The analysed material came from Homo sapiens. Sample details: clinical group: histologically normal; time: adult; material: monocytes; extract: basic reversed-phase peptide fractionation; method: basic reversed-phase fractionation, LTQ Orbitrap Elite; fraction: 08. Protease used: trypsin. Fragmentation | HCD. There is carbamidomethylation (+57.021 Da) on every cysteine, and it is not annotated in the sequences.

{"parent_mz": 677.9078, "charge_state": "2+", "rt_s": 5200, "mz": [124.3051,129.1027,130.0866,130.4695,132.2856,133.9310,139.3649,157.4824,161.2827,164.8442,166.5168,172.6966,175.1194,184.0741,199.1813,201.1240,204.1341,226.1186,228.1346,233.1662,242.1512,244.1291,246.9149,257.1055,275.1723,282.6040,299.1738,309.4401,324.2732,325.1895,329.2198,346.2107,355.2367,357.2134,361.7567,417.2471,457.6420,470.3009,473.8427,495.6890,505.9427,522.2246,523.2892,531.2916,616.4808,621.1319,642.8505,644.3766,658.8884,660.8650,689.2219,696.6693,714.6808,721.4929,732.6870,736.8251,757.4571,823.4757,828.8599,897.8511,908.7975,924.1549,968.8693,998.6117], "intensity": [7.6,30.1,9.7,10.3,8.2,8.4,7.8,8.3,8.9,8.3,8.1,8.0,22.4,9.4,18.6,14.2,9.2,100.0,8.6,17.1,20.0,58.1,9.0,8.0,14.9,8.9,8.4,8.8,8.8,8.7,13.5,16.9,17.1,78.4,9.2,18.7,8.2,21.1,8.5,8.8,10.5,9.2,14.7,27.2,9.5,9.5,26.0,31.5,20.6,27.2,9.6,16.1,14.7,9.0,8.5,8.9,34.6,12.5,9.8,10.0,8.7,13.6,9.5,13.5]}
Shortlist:
1. (+43.01)-SIILQLLNAAAGK (0.99)
Precursor error: +2.2 ppm | Bonds covered: 10 of 12 | From protein: Mitogen-activated protein kinase kinase kinase 4 (MAP3K4, Q9Y6R4) | Position in protein: 874-886 | Species: Homo sapiens | Measured neutral mass: 1353.801 Da | Stretches of unproven order: S1-I2, G12-K13
Fragment assignments: {"y1-H2O": 129.1027, "y1-NH3": 130.0866, "y2": 204.1341, "b2-H2O": 226.1186, "internal-LN": 228.1346, "internal-LQ": 242.1512, "b2": 244.1291, "y3": 275.1723, "internal-LNA": 299.1738, "a3": 329.2198, "y4": 346.2107, "internal-ILQ": 355.2367, "b3": 357.2134, "y5": 417.2471, "b4": 470.3009, "y6": 531.2916, "y7": 644.3766, "y8": 757.4571, "y10": 998.6117}